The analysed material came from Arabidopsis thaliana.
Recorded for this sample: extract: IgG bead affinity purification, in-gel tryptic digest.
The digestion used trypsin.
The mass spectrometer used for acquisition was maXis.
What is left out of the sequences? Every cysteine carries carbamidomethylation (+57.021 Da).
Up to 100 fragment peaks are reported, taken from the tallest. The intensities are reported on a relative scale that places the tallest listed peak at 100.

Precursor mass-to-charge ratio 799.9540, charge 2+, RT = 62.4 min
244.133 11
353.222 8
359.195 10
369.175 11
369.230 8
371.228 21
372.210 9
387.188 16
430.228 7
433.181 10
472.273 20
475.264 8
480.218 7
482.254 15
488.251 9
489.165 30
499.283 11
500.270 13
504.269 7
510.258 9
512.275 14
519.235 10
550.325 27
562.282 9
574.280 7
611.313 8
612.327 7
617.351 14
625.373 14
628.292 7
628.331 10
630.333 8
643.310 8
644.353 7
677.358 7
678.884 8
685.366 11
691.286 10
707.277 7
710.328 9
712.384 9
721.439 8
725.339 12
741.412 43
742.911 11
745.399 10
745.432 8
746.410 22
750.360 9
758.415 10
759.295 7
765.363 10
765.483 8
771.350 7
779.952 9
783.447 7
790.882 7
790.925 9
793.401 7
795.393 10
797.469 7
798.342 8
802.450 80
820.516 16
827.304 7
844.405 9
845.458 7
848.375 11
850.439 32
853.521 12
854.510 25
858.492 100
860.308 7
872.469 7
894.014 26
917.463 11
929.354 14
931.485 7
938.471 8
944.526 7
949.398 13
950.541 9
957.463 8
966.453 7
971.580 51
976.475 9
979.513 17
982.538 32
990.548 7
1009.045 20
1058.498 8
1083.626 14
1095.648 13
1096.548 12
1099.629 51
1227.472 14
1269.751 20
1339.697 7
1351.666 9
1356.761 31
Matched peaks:
| m/z | ion |
|---|---|
| 617.351 | y5 |
| 745.399 | y6 +Q |
| 858.492 | y7 +I |
| 971.580 | y8 +I |
| 1099.629 | y9 +Q |
| 550.325 | y9²⁺ |
| 1269.751 | y11 +GL |
| 1356.761 | y12 +S |
| 678.884 | y12²⁺ |
| 387.188 | b4 |
| 500.270 | b5 +L |
| 628.331 | b6 +Q |
| 741.412 | b7 +I |
| 854.510 | b8 +I |
| 982.538 | b9 +Q |
| 1339.697 | b12 +DEL |
| 369.175 | b4-H2O |
| 482.254 | b5-H2O |
| 611.313 | b6-NH3 |
| 359.195 | a4 |
| 472.273 | a5 |
Possible sequences:
1. IESGLQIIQDELIK (almost certain)
Mods: none; Chemical formula: C71H123N17O24; Calculated mass: 1597.8927 Da; Bonds covered: 9 of 13; Precursor neutral mass: 1597.893 Da